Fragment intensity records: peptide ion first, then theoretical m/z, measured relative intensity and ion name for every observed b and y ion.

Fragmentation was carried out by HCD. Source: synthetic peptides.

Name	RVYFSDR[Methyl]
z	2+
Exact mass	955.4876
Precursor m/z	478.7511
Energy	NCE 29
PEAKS
m/z = 189.135 int = 100 id = y1
m/z = 256.177 int = 2 id = b2
m/z = 304.162 int = 3 id = y2
m/z = 391.194 int = 5 id = y3
m/z = 419.240 int = 2 id = b3
m/z = 538.262 int = 6 id = y4
m/z = 566.309 int = 6 id = b4
m/z = 653.341 int = 6 id = b5
m/z = 701.325 int = 32 id = y5
m/z = 768.367 int = 77 id = b6
m/z = 800.394 int = 24 id = y6

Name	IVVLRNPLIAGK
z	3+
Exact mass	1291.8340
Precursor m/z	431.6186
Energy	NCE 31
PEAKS
m/z = 147.113 int = 15 id = y1
m/z = 204.134 int = 25 id = y2
m/z = 213.160 int = 19 id = b2
m/z = 275.171 int = 29 id = y3
m/z = 299.700 int = 1 id = y6++
m/z = 312.228 int = 1 id = b3
m/z = 388.255 int = 14 id = y4
m/z = 434.772 int = 4 id = y8++
m/z = 453.300 int = 1 id = b8++
m/z = 491.314 int = 15 id = y9++
m/z = 501.340 int = 2 id = y5
m/z = 540.848 int = 100 id = y10++
m/z = 590.382 int = 42 id = y11++
m/z = 598.392 int = 3 id = y6
m/z = 695.456 int = 6 id = b6
m/z = 712.435 int = 2 id = y7
m/z = 792.509 int = 5 id = b7
m/z = 905.593 int = 6 id = b8

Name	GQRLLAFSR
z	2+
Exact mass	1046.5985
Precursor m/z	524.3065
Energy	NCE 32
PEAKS
m/z = 175.119 int = 90 id = y1
m/z = 186.087 int = 48 id = b2
m/z = 262.151 int = 18 id = y2
m/z = 320.200 int = 3 id = b6++
m/z = 342.188 int = 41 id = b3
m/z = 393.735 int = 3 id = b7++
m/z = 409.219 int = 28 id = y3
m/z = 431.767 int = 16 id = y7++
m/z = 437.251 int = 3 id = b8++
m/z = 455.272 int = 10 id = b4
m/z = 480.257 int = 76 id = y4
m/z = 495.796 int = 8 id = y8++
m/z = 568.357 int = 27 id = b5
m/z = 593.341 int = 83 id = y5
m/z = 639.394 int = 59 id = b6
m/z = 706.425 int = 100 id = y6
m/z = 786.462 int = 51 id = b7
m/z = 873.494 int = 41 id = b8

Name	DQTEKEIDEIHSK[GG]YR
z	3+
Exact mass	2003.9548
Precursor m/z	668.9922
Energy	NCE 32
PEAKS
m/z = 175.119 int = 17 id = y1
m/z = 244.093 int = 43 id = b2
m/z = 338.182 int = 8 id = y2
m/z = 345.140 int = 10 id = b3
m/z = 402.709 int = 62 id = y5++
m/z = 459.251 int = 16 id = y6++
m/z = 480.219 int = 5 id = b8++
m/z = 523.773 int = 11 id = y7++
m/z = 580.320 int = 18 id = y3
m/z = 581.286 int = 8 id = y8++
m/z = 637.828 int = 17 id = y9++
m/z = 667.352 int = 100 id = y4
m/z = 702.349 int = 20 id = y10++
m/z = 713.328 int = 8 id = b12++
m/z = 731.321 int = 7 id = b6
m/z = 766.397 int = 40 id = y11++
m/z = 804.411 int = 81 id = y5
m/z = 830.918 int = 12 id = y12++
m/z = 881.442 int = 28 id = y13++
m/z = 917.495 int = 13 id = y6
m/z = 959.432 int = 15 id = b8
m/z = 1046.538 int = 8 id = y7
m/z = 1088.474 int = 15 id = b9
m/z = 1161.565 int = 17 id = y8
m/z = 1201.558 int = 7 id = b10
m/z = 1274.649 int = 12 id = y9
m/z = 1403.691 int = 8 id = y10

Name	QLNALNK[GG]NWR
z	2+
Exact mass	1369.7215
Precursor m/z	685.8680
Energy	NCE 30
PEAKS
m/z = 175.119 int = 52 id = y1
m/z = 242.150 int = 21 id = b2
m/z = 356.193 int = 11 id = b3
m/z = 361.198 int = 10 id = y2
m/z = 427.230 int = 8 id = b4
m/z = 472.757 int = 8 id = y6++
m/z = 475.241 int = 31 id = y3
m/z = 565.297 int = 6 id = y8++
m/z = 717.379 int = 28 id = y4
m/z = 831.422 int = 100 id = y5
m/z = 944.506 int = 64 id = y6
m/z = 1015.543 int = 45 id = y7
m/z = 1129.586 int = 84 id = y8

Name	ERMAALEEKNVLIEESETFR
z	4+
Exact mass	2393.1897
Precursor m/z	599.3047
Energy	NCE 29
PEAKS
m/z = 175.119 int = 13 id = y1
m/z = 286.151 int = 2 id = b2
m/z = 320.158 int = 6 id = y5++
m/z = 322.187 int = 12 id = y2
m/z = 417.191 int = 2 id = b3
m/z = 423.235 int = 50 id = y3
m/z = 488.229 int = 9 id = b4
m/z = 505.743 int = 1 id = y8++
m/z = 529.769 int = 7 id = b9++
m/z = 552.278 int = 34 id = y4
m/z = 559.266 int = 20 id = b5
m/z = 586.790 int = 33 id = b10++
m/z = 636.324 int = 100 id = b11++
m/z = 639.310 int = 90 id = y5
m/z = 672.350 int = 32 id = b6
m/z = 692.866 int = 92 id = b12++
m/z = 749.408 int = 35 id = b13++
m/z = 768.352 int = 74 id = y6
m/z = 801.392 int = 27 id = b7
m/z = 813.930 int = 16 id = b14++
m/z = 878.451 int = 6 id = b15++
m/z = 897.395 int = 74 id = y7
m/z = 930.435 int = 22 id = b8
m/z = 1010.479 int = 24 id = y8
m/z = 1058.530 int = 8 id = b9
m/z = 1172.573 int = 2 id = b10

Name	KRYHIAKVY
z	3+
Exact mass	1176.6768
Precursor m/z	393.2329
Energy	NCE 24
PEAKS
m/z = 182.081 int = 79 id = y1
m/z = 281.150 int = 14 id = y2
m/z = 285.203 int = 2 id = b2
m/z = 293.166 int = 93 id = b4++
m/z = 297.186 int = 26 id = y5++
m/z = 349.708 int = 74 id = b5++
m/z = 365.716 int = 6 id = y6++
m/z = 385.227 int = 14 id = b6++
m/z = 409.245 int = 11 id = y3
m/z = 447.248 int = 5 id = y7++
m/z = 448.267 int = 2 id = b3
m/z = 449.275 int = 69 id = b7++
m/z = 480.282 int = 72 id = y4
m/z = 498.809 int = 100 id = b8++
m/z = 525.298 int = 14 id = y8++
m/z = 585.326 int = 27 id = b4
m/z = 593.366 int = 31 id = y5
m/z = 698.410 int = 6 id = b5
m/z = 769.447 int = 9 id = b6

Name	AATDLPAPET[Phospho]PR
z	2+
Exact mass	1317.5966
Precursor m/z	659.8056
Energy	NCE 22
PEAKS
m/z = 143.081 int = 1 id = b2
m/z = 244.129 int = 2 id = b3
m/z = 272.172 int = 4 id = y2
m/z = 359.156 int = 11 id = b4
m/z = 424.189 int = 5 id = y7++
m/z = 472.240 int = 37 id = b5
m/z = 480.731 int = 3 id = y8++
m/z = 569.293 int = 2 id = b6
m/z = 588.768 int = 2 id = y10++
m/z = 640.330 int = 5 id = b7
m/z = 679.281 int = 11 id = y5
m/z = 750.318 int = 3 id = y6
m/z = 847.371 int = 100 id = y7
m/z = 960.455 int = 3 id = y8
m/z = 1075.482 int = 3 id = y9

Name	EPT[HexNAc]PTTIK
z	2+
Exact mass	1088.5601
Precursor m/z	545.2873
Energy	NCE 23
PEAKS
m/z = 147.113 int = 15 id = y1
m/z = 227.103 int = 1 id = b2
m/z = 260.197 int = 9 id = y2
m/z = 280.176 int = 7 id = y5++
m/z = 361.245 int = 15 id = y3
m/z = 462.292 int = 6 id = y4
m/z = 480.766 int = 9 id = y7++
m/z = 531.230 int = 2 id = b3
m/z = 559.345 int = 100 id = y5
m/z = 863.472 int = 6 id = y6

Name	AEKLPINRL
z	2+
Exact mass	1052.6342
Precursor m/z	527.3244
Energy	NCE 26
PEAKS
m/z = 201.087 int = 3 id = b2
m/z = 306.695 int = 1 id = y5++
m/z = 329.182 int = 11 id = b3
m/z = 427.285 int = 18 id = y7++
m/z = 442.266 int = 38 id = b4
m/z = 461.777 int = 2 id = b8++
m/z = 491.806 int = 3 id = y8++
m/z = 515.330 int = 2 id = y4
m/z = 612.383 int = 100 id = y5
m/z = 725.467 int = 23 id = y6
m/z = 853.562 int = 5 id = y7